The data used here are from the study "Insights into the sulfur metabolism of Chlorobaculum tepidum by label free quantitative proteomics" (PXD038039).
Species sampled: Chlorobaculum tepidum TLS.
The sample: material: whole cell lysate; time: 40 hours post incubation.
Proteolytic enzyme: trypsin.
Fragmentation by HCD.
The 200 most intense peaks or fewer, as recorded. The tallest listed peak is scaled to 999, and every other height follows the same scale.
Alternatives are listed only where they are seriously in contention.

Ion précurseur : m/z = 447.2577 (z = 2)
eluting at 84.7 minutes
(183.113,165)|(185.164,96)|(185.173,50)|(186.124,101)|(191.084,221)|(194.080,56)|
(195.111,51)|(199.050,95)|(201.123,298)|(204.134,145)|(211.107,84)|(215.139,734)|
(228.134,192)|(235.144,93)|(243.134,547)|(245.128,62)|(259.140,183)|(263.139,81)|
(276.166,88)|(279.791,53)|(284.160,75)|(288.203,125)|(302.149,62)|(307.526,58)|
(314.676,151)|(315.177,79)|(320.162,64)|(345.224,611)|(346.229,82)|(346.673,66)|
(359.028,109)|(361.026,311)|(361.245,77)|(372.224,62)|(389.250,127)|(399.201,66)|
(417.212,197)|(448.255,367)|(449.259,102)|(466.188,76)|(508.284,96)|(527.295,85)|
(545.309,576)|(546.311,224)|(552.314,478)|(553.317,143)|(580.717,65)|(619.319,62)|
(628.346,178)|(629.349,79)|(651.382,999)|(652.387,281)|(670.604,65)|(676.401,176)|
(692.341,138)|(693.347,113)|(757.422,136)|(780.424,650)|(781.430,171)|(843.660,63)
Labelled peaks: y2+ 276.166 | y3+ 389.250 | y4+ 552.314 | y5+ 651.382 | y6+ 780.424 | b2+ 243.134 | y2-NH3+ 259.140 | y3-NH3+ 372.224 | a2+ 215.139 | internal VY-CO 235.144 | internal VY 263.139 | y4+ 13C 553.317 | y5+ 13C 652.387 | y6+ 13C 781.430
Sequence: IEVYLTR (very strong, 99%)
PTMs: none
Elemental formula: C41H68N10O12
Error: -1.1 ppm
Bond coverage: 5 of 6
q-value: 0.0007
Taxon: Chlorobaculum tepidum